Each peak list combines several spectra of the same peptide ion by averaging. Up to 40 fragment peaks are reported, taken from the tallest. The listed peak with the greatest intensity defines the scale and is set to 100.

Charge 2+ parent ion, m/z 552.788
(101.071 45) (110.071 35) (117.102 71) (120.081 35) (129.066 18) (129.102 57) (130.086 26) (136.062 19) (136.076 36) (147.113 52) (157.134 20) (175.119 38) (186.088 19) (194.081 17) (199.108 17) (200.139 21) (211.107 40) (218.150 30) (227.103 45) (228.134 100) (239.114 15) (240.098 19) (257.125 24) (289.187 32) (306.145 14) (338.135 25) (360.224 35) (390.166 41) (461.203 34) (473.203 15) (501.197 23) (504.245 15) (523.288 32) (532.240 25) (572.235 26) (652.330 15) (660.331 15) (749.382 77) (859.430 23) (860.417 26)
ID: VQQPEF[Oxidation]AAAK - 99%
Mods: oxidation on F6
Chemical formula: C49H77N13O16
Calculated monoisotopic mass: 1103.5611 Da
Matched intensity: 66%
Residues whose order the peaks leave open: V1-Q2
Marked peaks:
* 147.113 = y1
* 218.150 = y2
* 289.187 = y3
* 360.224 = y4
* 523.288 = y5
* 652.330 = y6
* 749.382 = y7
* 228.134 = b2
* 129.102 = y1-H2O
* 130.086 = y1-NH3
* 859.430 = y8-H2O
* 860.417 = y8-NH3
* 211.107 = b2-NH3
* 200.139 = a2
* 199.108 = internal-PE-CO
* 227.103 = internal-PE
* 257.125 = internal-QQ
* 306.145 = internal-F[Oxidation]AA
* 390.166 = internal-PEF[Oxidation]
* 461.203 = internal-PEF[Oxidation]A
* 532.240 = internal-PEF[Oxidation]AA
* 101.071 = immonium Q
* 120.081 = immonium F

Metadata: The sample comes from Escherichia coli. Fragmentation used: HCD.